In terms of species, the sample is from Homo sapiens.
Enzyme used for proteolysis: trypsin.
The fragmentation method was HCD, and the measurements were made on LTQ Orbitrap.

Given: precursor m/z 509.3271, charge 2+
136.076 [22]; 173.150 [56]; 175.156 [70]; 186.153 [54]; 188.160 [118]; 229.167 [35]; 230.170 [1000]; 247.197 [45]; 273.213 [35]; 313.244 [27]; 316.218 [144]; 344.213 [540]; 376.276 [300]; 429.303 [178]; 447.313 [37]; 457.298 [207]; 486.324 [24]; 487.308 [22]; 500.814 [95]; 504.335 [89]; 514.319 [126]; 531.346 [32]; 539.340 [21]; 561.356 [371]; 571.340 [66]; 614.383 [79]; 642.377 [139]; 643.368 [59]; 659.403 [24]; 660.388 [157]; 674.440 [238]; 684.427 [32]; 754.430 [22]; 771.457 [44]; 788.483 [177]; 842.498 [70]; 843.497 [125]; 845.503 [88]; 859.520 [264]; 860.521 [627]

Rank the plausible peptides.
1. (tmt)-GAVGGAK(tmt) - 0.90

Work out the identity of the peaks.
- whole tag, 230.170
- y1, 376.276
- a3, 429.303
- y2, 447.313
- b3, 457.298
- y3-H2O, 486.324
- y3-NH3, 487.308
- precursor-NH3²⁺, 500.814
- y3, 504.335
- b4, 514.319
- y4, 561.356
- b5, 571.340
- a6, 614.383
- b6, 642.377

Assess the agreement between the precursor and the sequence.
Error in ppm: +1.2 (calculated m/z 509.3265).

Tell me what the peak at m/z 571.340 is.
At m/z 571.340 the ion is b5, which denotes the first 5 residues (GAVGG), charge 1+.

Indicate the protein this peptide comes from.
Isoform 4 of Ubiquitin carboxyl-terminal hydrolase 19 (USP19, O94966-4), residues 375 to 381.